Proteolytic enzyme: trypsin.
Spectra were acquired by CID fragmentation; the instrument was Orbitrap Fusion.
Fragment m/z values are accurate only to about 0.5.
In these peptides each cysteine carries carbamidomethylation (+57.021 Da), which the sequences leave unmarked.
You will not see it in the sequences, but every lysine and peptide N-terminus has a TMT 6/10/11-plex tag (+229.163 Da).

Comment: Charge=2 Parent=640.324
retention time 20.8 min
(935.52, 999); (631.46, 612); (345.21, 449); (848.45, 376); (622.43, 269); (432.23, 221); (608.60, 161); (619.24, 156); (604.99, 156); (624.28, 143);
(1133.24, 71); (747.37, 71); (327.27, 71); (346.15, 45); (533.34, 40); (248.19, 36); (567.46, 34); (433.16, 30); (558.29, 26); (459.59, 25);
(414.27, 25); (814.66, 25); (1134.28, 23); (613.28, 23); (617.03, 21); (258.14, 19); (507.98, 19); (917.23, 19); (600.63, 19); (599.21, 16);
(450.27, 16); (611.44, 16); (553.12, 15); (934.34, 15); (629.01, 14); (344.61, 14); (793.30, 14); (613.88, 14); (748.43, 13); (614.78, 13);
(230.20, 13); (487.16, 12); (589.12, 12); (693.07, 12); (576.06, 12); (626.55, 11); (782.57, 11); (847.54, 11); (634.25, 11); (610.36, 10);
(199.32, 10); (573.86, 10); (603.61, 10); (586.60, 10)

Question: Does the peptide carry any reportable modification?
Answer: Yes, record oxidation on M3.

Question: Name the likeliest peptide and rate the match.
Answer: EQM[+15.9949]LTSPTQ (confidence 0.99)

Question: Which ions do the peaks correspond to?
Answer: 248.19 (y2), 327.27 (y3-H2O), 345.21 (y3), 414.27 (y4-H2O), 432.23 (y4), 433.16 (y4 M+1), 533.34 (y5), 631.46 (precursor-H2O²⁺), 747.37 (b4), 748.43 (b4 M+1), 848.45 (b5), 935.52 (b6)

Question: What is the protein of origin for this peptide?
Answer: Acylglycerol kinase, mitochondrial (AGK, Q53H12), residues 414 to 422.

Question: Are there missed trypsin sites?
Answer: No missed cleavages.